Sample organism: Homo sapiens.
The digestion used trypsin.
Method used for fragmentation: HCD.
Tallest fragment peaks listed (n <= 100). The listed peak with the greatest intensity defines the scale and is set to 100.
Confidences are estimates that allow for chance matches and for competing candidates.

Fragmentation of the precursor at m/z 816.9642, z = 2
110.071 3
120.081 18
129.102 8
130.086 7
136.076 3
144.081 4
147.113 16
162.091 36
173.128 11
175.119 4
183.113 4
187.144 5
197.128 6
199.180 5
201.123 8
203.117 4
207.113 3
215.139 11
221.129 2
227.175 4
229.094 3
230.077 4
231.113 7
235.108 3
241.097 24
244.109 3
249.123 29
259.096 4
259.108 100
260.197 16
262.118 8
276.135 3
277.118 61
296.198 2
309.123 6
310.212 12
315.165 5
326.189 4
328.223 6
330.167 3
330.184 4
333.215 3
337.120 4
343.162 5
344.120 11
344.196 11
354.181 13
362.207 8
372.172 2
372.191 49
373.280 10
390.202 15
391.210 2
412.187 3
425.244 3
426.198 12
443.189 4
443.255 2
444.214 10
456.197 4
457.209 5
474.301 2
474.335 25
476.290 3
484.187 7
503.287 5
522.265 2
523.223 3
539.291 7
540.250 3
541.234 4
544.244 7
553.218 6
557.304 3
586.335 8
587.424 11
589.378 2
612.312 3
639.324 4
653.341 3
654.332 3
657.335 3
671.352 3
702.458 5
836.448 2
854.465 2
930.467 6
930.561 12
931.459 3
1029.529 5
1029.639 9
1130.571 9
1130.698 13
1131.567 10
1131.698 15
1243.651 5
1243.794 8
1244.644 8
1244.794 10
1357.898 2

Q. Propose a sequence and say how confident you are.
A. [Acetyl]-FSILTVNNDITLLK
Match confidence: 99%
Next best: none close

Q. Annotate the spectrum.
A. 147.113 -> y1+; 260.197 -> y2+; 373.280 -> y3+; 277.118 -> b2+; 390.202 -> b3+; 503.287 -> b4+; 129.102 -> y1-H2O+; 130.086 -> y1-NH3+; 259.108 -> b2-H2O+; 372.191 -> b3-H2O+; 162.091 -> a1+; 249.123 -> a2+; 362.207 -> a3+; 173.128 -> int. SI-CO; 183.113 -> int. SI-H2O; 187.144 -> int. LT-CO; 197.128 -> int. LT-H2O; 199.180 -> int. IL-CO; 201.123 -> int. SI; 215.139 -> int. LT; 227.175 -> int. IL; 229.094 -> int. NN; 230.077 -> int. ND; 310.212 -> int. ILT-H2O; 315.165 -> int. TVN; 328.223 -> int. ILT; 330.167 -> int. DIT; 343.162 -> int. NDI; 344.120 -> int. NND; 443.189 -> int. VNND; 120.081 -> immonium F

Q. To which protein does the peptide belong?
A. Chymotrypsinogen B2 (CTRB2, Q6GPI1), residues 112 to 125 (shared; other genes: 1).